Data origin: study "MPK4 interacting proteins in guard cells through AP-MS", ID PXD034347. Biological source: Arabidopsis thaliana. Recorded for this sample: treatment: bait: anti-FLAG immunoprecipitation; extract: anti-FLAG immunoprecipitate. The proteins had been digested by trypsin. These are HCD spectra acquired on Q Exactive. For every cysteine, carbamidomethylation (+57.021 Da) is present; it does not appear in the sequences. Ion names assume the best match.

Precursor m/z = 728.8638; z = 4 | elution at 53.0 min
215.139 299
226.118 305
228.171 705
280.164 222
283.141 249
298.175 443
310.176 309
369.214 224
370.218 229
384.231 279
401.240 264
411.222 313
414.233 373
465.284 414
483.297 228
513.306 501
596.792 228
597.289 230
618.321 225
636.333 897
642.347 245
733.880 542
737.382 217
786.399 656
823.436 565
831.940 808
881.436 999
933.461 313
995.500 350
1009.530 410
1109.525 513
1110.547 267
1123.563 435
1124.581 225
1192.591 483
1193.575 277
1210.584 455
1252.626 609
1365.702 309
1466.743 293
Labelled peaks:
881.436,y8
636.333,y5
831.940,y15^2
786.399,b8
1252.626,y11
823.436,y15-NH3^2
733.880,y13^2
513.306,b5
298.175,PVT internal
1123.563,y10
1009.530,y9
414.233,b4
411.222,y3
933.461,b9
1365.702,y12
310.176,y2
226.118,PQ internal
215.139,TI internal
1466.743,y13
283.141,b3-H2O
642.347,b6
618.321,y5-H2O
280.164,PVT-H2O internal
737.382,y6
Ranked matches:
- DGKLVESGFTTDPVTIENKGSTPQTYK, 90%
Chemical formula: C127H202N32O46
Calculated mass: 2911.4451 Da
Precursor error: -6.5 ppm
Intensity explained: 66%
Bond coverage: 16 of 26
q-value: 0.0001
Precursor neutral mass: 2911.426 Da